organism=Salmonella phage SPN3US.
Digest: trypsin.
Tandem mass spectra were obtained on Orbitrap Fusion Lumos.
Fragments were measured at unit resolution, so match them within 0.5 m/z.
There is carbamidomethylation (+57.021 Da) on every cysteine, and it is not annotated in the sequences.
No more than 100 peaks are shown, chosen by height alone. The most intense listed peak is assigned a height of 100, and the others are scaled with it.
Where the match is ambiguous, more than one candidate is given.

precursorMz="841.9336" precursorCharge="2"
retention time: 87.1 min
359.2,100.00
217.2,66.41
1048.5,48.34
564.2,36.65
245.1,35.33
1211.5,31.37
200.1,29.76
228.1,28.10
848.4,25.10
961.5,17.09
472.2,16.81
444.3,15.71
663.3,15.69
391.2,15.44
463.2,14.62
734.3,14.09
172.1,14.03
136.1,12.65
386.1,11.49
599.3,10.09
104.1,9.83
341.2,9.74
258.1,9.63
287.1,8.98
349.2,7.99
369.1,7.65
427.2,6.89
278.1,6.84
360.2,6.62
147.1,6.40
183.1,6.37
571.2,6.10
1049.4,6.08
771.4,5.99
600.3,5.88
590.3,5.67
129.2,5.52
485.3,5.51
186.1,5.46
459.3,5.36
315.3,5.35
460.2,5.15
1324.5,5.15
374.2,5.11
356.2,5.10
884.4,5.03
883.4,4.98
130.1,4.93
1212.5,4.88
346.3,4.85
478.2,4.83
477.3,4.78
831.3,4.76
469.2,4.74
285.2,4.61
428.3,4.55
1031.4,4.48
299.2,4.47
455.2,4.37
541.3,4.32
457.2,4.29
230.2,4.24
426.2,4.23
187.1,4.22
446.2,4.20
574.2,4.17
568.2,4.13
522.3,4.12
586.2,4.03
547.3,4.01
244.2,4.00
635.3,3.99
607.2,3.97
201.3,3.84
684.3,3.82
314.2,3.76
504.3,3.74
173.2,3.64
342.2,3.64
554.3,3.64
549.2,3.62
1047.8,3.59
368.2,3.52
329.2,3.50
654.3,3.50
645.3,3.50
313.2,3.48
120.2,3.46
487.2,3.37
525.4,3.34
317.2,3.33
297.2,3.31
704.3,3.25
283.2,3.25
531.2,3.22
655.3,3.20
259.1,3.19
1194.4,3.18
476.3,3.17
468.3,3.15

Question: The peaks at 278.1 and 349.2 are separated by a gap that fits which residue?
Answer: Delta = 71.1; match: alanine (A) (residue mass 71.0).

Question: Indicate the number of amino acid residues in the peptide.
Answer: Number of residues: 15.

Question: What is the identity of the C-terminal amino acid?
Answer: Lysine, K.

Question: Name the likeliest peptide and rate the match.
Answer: MINLYSLNAVTNAMK
Chance of being right: 0.99

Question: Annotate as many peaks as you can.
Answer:
  136.1 Y immonium
  147.1 y1
  217.2 a2
  245.1 b2
  278.1 y2
  341.2 b3-H2O
  349.2 y3
  359.2 b3
  360.2 b3 13C
  444.3 a4
  446.2 y4-NH3
  455.2 b4-NH3
  463.2 y4
  472.2 b4
  547.3 y5-NH3
  564.2 y5
  607.2 a5
  635.3 b5
  645.3 y6-H2O
  663.3 y6
  704.3 b6-H2O
  734.3 y7
  848.4 y8
  961.5 y9
  1031.4 y10-NH3
  1048.5 y10
  1049.4 y10 13C
  1211.5 y11
  1212.5 y11 13C

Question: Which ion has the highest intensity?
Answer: At m/z 359.2 the ion is b3, which denotes the first 3 residues (MIN), charge 1+.

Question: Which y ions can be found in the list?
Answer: y1, y2, y3, y4, y5, y6, y7, y8, y9, y10 and y11.

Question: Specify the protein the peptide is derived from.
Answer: Uncharacterized protein (SPN3US_0243, G5DEY6), residues 1 to 15.

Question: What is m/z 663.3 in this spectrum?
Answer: mz=663.3; ion=y6; description=the last 6 residues (VTNAMK), charge 1+